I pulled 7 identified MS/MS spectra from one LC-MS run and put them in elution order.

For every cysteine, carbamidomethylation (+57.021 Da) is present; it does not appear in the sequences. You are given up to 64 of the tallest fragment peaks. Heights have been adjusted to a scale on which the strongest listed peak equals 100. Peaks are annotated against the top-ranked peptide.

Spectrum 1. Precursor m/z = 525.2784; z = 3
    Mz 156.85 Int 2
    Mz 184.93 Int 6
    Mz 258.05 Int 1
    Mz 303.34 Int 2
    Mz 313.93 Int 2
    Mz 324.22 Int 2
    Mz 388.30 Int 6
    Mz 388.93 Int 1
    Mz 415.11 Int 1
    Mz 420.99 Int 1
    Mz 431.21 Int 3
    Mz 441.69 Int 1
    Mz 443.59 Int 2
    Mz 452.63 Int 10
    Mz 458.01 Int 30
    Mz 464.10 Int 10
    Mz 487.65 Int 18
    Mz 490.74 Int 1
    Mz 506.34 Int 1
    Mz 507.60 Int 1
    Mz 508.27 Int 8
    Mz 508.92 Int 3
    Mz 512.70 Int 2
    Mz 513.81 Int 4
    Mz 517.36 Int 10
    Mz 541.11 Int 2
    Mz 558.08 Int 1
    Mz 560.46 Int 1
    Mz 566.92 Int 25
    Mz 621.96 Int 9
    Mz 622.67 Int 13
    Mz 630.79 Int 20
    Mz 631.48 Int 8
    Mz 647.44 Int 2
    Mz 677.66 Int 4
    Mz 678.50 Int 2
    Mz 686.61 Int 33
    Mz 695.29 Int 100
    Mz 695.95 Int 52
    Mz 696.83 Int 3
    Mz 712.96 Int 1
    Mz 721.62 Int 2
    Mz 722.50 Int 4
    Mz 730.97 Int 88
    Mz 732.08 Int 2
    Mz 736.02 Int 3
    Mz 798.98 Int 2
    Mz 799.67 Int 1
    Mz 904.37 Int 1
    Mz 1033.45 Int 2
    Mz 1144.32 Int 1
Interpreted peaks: 431.21 y3 +KQR, 647.44 y5 +SE, 388.30 y6²⁺ +K, 452.63 y7²⁺ +E, 517.36 y8²⁺ +E, 566.92 y9²⁺ +V, 630.79 y10²⁺ +Q, 695.29 y11²⁺ +E, 730.97 y12²⁺ +A, 487.65 y12³⁺, 184.93 b2 +LA, 443.59 y7-H2O²⁺, 621.96 y10-H2O²⁺, 458.01 y11-H2O³⁺, 464.10 y11³⁺ or b8²⁺
Match: LAEQVEEKSEKQR, secure, 99%
Theoretical neutral mass: 1572.8107 Da
Matched intensity: 66%
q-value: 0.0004

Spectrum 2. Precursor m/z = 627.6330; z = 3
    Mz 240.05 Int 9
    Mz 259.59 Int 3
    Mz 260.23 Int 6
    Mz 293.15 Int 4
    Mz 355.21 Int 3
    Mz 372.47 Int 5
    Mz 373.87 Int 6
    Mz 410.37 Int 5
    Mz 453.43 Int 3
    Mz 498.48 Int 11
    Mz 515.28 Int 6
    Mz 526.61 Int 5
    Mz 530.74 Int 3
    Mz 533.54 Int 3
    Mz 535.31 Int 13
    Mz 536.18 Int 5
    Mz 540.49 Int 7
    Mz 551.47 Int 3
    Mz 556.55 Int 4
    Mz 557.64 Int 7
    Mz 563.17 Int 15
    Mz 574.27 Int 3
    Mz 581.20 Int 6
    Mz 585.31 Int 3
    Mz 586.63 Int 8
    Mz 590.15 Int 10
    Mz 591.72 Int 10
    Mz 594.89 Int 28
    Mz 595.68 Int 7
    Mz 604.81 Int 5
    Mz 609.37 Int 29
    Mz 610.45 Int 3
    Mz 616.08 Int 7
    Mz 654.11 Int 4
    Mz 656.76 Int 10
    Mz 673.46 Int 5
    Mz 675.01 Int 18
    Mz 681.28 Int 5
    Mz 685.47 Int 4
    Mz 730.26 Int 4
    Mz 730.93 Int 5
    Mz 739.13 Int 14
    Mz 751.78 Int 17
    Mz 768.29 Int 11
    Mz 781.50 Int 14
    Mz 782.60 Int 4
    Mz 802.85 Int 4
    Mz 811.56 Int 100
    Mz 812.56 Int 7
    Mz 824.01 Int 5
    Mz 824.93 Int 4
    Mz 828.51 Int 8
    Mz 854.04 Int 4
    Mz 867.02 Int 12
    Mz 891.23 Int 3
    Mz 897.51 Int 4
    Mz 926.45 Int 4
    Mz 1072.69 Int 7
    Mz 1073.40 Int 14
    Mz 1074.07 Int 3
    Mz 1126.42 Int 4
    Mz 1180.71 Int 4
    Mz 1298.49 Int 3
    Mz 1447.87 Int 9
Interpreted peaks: 574.27 y4, 673.46 y5 +V, 1073.40 y9, 675.01 y11²⁺ +FK, 739.13 y12²⁺ +E, 768.29 y13²⁺ +G, 811.56 y14²⁺ +S, 594.89 y15³⁺ +C, 260.23 b2 +VC, 453.43 b8²⁺, 604.81 b11²⁺ +GMD, 854.04 b15²⁺, 535.31 y14-H2O³⁺, 515.28 b5-H2O
Match: VCSGEFKPGMDVYVHR, secure, 99%
Theoretical neutral mass: 1879.8709 Da
Matched intensity: 41%
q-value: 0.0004

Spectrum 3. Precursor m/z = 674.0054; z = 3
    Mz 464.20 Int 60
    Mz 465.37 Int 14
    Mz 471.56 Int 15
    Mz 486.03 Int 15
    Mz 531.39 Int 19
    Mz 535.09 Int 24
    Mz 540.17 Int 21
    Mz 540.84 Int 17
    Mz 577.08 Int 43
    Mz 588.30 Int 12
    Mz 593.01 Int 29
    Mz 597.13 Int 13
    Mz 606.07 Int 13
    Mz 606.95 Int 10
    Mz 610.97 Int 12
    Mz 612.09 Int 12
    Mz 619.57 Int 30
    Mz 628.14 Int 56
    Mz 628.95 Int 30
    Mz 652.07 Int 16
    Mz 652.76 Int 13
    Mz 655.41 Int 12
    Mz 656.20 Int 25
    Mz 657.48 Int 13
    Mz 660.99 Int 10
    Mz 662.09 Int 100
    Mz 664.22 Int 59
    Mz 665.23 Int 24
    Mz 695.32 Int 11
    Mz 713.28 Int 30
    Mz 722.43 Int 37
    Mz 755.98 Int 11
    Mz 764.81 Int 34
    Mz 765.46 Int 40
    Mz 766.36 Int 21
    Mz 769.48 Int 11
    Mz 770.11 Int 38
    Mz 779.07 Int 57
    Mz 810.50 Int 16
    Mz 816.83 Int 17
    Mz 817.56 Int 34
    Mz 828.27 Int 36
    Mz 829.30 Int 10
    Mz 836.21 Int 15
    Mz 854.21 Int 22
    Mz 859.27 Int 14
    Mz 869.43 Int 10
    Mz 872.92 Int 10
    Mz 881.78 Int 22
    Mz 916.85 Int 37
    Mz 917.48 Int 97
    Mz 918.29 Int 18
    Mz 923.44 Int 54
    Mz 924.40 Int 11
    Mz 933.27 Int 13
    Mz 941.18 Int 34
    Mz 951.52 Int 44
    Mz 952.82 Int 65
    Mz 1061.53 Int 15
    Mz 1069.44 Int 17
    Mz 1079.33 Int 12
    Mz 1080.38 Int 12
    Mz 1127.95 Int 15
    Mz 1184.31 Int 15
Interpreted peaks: 464.20 y3 +CER, 577.08 y4 +L, 664.22 y5 +S, 765.46 y6 +T, 836.21 y7 +A, 951.52 y8 +D, 1079.33 y9 +Q, 540.17 y9²⁺, 854.21 y15²⁺, 828.27 b8, 471.56 b9²⁺ +I, 1069.44 b10 +Q, 593.01 b11²⁺ +D, 628.14 b12²⁺ +A, 722.43 b14²⁺ +TS, 779.07 b15²⁺ +L, 923.44 b17²⁺ +CE, 465.37 y3+i, 665.23 y5+i, 766.36 y6+i, 829.30 b8+i
Match: AIKEEVGTIQDATSLCER, secure, 99%
Theoretical neutral mass: 2018.9943 Da
Matched intensity: 41%
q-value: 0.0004

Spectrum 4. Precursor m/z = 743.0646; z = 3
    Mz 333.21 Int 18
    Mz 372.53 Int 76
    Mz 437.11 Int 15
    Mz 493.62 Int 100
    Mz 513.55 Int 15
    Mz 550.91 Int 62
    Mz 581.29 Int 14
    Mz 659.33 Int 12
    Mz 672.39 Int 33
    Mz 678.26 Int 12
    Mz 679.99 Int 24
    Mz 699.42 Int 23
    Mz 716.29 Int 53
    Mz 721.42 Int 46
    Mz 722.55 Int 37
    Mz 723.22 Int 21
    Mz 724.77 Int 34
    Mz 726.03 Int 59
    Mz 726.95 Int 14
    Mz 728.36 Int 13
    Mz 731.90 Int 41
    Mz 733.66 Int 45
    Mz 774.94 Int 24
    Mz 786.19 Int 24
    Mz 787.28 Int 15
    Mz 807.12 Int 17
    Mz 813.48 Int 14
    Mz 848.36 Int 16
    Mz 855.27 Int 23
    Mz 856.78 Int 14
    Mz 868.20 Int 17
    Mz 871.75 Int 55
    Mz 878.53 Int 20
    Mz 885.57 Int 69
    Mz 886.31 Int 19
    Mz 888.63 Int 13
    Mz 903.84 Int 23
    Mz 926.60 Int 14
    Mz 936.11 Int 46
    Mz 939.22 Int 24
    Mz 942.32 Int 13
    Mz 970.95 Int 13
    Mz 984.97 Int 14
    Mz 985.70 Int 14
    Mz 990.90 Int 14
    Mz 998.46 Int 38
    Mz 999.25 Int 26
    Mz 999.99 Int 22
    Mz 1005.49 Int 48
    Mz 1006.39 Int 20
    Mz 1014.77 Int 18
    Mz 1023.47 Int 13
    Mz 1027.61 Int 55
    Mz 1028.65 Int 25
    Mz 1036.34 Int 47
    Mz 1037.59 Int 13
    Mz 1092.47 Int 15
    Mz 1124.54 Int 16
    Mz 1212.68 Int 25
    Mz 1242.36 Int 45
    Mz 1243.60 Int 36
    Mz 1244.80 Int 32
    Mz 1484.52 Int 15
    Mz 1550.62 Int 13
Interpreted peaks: 372.53 y6²⁺, 985.70 y8 +LE, 550.91 y9²⁺ +D, 721.42 y12²⁺ +VIE, 871.75 y15²⁺ +GNE, 936.11 y16²⁺ +E, 1242.36 b11, 678.26 b12²⁺ +L, 1484.52 b13 +E, 942.32 b16²⁺ +ERL, 786.19 b7 or y13²⁺, 885.57 b15²⁺ or b8, 998.46 b9 or b17²⁺
Match: SIREGNEVIEDLEERLIGR, secure, 99%
Theoretical neutral mass: 2226.1604 Da
Matched intensity: 29%
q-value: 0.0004

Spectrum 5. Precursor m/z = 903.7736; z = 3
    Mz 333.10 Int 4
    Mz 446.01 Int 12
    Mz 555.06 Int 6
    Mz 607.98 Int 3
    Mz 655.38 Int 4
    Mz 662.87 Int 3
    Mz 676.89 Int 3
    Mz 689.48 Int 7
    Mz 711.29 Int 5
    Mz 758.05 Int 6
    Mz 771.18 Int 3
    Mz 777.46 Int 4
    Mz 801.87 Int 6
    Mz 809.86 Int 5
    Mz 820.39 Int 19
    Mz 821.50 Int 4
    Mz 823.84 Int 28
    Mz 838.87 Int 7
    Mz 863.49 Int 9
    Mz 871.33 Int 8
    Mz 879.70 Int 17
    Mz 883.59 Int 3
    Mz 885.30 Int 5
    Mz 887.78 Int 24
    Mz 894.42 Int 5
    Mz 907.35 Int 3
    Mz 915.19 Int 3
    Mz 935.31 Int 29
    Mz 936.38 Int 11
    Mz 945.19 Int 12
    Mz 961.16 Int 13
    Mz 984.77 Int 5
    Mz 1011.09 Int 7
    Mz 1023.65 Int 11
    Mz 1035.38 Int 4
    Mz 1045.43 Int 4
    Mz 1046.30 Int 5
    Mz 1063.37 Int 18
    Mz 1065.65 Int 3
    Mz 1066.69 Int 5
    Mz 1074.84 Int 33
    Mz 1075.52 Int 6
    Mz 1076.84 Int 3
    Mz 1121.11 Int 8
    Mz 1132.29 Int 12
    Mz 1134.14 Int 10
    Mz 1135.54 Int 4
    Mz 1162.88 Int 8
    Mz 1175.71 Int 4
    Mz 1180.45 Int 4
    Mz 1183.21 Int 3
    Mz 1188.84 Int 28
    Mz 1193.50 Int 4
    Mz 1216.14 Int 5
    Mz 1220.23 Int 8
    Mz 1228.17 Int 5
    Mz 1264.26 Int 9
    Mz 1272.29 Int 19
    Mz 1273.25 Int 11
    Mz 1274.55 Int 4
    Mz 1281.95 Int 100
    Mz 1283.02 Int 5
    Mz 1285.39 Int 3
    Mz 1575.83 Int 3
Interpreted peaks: 333.10 y2 +WK, 446.01 y3 +L, 820.39 y6 +MQD, 935.31 y7 +D, 1063.37 y8 +Q, 1162.88 y20²⁺, 555.06 b6, 1272.29 b12, 823.84 b16²⁺, 887.78 b17²⁺ +Q, 945.19 b18²⁺ +D, 1011.09 b19²⁺ +M, 1074.84 b20²⁺ +Q, 1132.29 b21²⁺ +D, 1188.84 b22²⁺ +L, 1281.95 b23²⁺ +W, 1045.43 y8-H2O, 1046.30 y8-NH3, 863.49 b9-H2O, 1134.14 y9 or y19²⁺, 821.50 y6+i, 936.38 y7+i, 1273.25 b12+i
Match: AAELGITPKEYVDGMAQDMQDLWK, secure, 99%
Theoretical neutral mass: 2708.2826 Da
Matched intensity: 65%
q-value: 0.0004

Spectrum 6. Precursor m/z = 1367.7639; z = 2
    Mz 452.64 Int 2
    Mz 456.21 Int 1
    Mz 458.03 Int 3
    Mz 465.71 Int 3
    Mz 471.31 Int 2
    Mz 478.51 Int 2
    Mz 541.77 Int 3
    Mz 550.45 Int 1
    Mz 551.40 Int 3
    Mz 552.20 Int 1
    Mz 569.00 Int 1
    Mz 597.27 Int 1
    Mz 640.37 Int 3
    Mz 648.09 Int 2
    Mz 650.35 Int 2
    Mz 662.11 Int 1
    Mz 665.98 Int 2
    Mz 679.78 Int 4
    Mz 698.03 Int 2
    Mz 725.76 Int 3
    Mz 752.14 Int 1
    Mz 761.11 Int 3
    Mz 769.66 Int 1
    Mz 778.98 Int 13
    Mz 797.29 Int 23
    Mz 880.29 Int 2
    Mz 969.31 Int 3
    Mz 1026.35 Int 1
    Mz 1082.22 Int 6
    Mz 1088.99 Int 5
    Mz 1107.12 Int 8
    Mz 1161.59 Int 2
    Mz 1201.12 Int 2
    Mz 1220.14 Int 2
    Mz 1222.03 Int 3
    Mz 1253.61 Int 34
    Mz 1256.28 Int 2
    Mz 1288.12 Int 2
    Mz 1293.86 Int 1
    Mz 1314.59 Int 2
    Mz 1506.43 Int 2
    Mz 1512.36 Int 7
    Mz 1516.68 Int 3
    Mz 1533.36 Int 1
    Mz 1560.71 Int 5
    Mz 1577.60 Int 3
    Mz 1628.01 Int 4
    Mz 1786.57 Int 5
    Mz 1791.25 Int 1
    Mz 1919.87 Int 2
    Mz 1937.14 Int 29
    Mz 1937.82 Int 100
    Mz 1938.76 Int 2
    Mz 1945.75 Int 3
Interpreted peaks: 1314.59 y12, 1937.82 y18, 969.31 y18²⁺, 1253.61 y24²⁺, 797.29 b8, 1107.12 b11 +PVN, 1945.75 b18, 778.98 b8-H2O, 1516.68 b15-NH3, 1938.76 y18+i
Match: VEPSASLIPVNDPTLLWINSGVATLK, probable, 90%
Theoretical neutral mass: 2733.4953 Da
Matched intensity: 59%
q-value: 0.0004

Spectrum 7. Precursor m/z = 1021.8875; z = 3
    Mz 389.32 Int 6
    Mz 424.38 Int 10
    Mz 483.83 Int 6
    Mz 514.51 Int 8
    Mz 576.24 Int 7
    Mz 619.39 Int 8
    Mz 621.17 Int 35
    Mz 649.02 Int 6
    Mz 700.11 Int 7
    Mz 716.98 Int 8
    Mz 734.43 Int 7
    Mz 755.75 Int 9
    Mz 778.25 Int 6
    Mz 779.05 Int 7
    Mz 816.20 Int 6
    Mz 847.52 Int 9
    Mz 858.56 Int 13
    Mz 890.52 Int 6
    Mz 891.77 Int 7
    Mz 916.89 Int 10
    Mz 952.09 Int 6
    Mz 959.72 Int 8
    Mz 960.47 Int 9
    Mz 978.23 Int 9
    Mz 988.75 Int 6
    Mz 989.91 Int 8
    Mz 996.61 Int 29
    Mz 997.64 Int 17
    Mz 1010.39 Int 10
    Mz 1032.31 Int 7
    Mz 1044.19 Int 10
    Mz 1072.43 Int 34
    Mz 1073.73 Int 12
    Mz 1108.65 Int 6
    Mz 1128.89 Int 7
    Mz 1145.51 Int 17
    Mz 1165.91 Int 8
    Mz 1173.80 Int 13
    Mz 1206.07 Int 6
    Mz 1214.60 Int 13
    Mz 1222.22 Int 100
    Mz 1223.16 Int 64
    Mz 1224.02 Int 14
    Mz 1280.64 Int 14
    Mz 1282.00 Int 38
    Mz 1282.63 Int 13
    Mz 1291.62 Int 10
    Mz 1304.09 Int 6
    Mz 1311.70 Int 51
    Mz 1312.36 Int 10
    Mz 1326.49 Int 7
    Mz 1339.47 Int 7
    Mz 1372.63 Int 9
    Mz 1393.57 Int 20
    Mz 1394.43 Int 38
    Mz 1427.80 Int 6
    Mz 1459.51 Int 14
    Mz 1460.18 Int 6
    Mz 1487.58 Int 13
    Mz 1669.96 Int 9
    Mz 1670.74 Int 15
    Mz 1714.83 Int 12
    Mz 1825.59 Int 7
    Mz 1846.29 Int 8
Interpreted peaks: 619.39 y5, 734.43 y6 +D, 424.38 y7²⁺ +I, 960.47 y8 +I, 1145.51 y10 +KG, 996.61 y18²⁺, 1173.80 y21²⁺ +IQL, 1222.22 y22²⁺ +P, 621.17 b6, 1072.43 b10, 1282.63 b12 +PI, 778.25 b15²⁺ +GSE, 1670.74 b16 +D, 959.72 b18²⁺ +TF, 1459.51 b27²⁺, 1311.70 a13, 847.52 y7 or b24-H2O³⁺, 1214.60 b23-NH3²⁺ or b23-H2O²⁺, 1282.00 y23-NH3²⁺ or y23-H2O²⁺, 1393.57 y12 or b26²⁺
Match: LNANAHPIQLPIGSEDTFKGIIDLVEMK, secure, 99%
Theoretical neutral mass: 3062.6111 Da
Matched intensity: 49%
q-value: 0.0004

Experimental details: The sample was sourced from Trichococcus patagoniensis. Experimental condition: strain: DSM 18806T; material: cells; treatment: growth at 30 °C; extract: French press lysate, in-gel tryptic digest; fraction: gel slice a. Digestion: trypsin. Fragment spectra were generated by CID and measured on LTQ Orbitrap. Low-resolution MS/MS; allow 0.5 m/z on fragment masses.